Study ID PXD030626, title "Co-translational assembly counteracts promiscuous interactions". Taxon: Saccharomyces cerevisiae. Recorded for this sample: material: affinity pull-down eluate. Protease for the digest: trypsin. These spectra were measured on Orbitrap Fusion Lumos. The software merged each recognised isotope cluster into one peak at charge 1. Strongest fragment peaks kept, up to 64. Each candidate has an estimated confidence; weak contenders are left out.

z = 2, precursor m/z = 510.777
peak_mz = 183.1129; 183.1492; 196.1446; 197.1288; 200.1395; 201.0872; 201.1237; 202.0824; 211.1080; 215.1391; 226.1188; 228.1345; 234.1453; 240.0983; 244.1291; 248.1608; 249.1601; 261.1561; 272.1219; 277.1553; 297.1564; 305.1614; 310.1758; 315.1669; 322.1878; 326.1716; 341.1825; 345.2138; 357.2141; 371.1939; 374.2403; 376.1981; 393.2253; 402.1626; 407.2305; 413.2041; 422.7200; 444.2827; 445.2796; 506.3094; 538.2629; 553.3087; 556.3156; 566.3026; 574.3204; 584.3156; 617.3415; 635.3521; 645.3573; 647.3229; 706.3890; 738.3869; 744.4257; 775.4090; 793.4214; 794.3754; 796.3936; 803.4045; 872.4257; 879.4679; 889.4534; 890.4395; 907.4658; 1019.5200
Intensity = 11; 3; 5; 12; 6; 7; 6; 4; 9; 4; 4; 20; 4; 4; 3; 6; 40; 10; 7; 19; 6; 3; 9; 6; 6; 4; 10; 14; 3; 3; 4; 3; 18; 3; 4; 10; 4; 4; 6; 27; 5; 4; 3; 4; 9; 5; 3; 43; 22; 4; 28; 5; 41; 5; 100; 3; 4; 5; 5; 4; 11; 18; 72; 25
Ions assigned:
  322.1878 y2 +FR
  393.2253 y3 +A
  506.3094 y4 +I
  635.3521 y5 +E
  706.3890 y6 +A
  793.4214 y7 +S
  907.4658 y8 +N
  228.1345 b2 +IN
  315.1669 b3 +S
  305.1614 y2-NH3
  376.1981 y3-NH3
  617.3415 y5-H2O
  775.4090 y7-H2O
  889.4534 y8-H2O
  890.4395 y8-NH3
  211.1080 b2-NH3
  297.1564 b3-H2O
  200.1395 a2
  201.0872 internal AE
  202.0824 internal NS
  402.1626 internal NSAE
Sequence: INSAEIAFR [0.99]
Share of listed intensity explained: 53%; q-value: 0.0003; Organism: Saccharomyces cerevisiae; Measured neutral mass: 1019.539 Da